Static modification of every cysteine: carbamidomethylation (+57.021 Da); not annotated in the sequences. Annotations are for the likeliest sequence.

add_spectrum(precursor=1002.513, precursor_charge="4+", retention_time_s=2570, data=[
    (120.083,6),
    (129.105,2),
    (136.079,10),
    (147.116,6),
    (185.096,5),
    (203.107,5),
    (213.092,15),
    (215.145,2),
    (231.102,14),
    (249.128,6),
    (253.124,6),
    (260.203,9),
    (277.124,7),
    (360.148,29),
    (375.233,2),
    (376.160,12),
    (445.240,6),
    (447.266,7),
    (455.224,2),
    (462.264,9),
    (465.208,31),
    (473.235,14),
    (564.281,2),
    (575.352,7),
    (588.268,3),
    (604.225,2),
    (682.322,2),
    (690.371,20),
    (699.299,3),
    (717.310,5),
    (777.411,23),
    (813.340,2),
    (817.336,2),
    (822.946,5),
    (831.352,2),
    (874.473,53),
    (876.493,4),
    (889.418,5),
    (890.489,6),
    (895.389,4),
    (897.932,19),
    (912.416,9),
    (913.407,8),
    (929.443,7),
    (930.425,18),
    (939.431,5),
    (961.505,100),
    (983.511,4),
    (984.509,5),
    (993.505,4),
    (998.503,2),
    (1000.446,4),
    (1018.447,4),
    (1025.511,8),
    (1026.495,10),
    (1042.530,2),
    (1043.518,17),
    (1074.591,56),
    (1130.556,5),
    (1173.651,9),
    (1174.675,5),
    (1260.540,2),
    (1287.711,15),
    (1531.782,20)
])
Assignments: 462.26 = y4 | 690.37 = y6 | 777.41 = y7 | 1173.65 = y11
Interpretation: (ac)-KEKVHEYNVLLETLSRTEEIHENVISPSDLSDIK
Confidence in the match: tentative
Precursor neutral mass: 4006.023 Da

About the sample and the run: Sample species: Homo sapiens. Note that fragmentation was by HCD.